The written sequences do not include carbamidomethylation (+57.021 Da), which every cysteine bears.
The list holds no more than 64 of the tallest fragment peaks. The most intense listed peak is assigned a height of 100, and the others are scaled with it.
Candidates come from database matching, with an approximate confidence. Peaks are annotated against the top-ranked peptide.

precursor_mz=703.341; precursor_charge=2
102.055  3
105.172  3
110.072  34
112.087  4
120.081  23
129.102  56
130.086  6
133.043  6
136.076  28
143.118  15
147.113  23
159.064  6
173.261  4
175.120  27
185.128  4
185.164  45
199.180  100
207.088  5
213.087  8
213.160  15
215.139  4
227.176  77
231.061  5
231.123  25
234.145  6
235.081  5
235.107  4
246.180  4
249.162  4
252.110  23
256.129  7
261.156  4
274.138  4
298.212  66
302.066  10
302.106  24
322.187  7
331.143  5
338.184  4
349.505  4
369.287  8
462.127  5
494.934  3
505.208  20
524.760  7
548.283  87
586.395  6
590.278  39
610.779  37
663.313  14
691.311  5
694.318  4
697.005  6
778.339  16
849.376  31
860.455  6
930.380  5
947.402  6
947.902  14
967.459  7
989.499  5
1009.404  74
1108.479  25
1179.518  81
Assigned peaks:
102.06	Imm-E
112.09	Imm-R-NH3
120.08	Imm-F
133.04	Imm-C(cam)
175.12	y1
185.13	internal IA
199.18	a2
213.09	internal DP
227.18	b2
231.06	internal DD
298.21	b3
322.19	y2
331.14	internal AVC
462.13	internal CADD
505.21	y8++
548.28	y4
663.31	y5
778.34	y6
849.38	y7
1009.40	y8
1108.48	y9
1179.52	y10
Possible peptides:
1) IIAVCADDPEFR | confident, 99%
Modifications: only the fixed ones
Molecular formula: C61H96N16O20S
Calculated monoisotopic mass: 1404.6708 Da
Share of listed intensity explained: 56%
Bond coverage: 9 of 11
Taxon: Arabidopsis thaliana
Observed mass: 1404.667 Da

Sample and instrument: Species sampled: Arabidopsis thaliana. Sample conditions: strain: Columbia-0; genotype: wild type. Proteins were subjected to digestion with trypsin. Instrument: Q Exactive HF (fragmentation by HCD).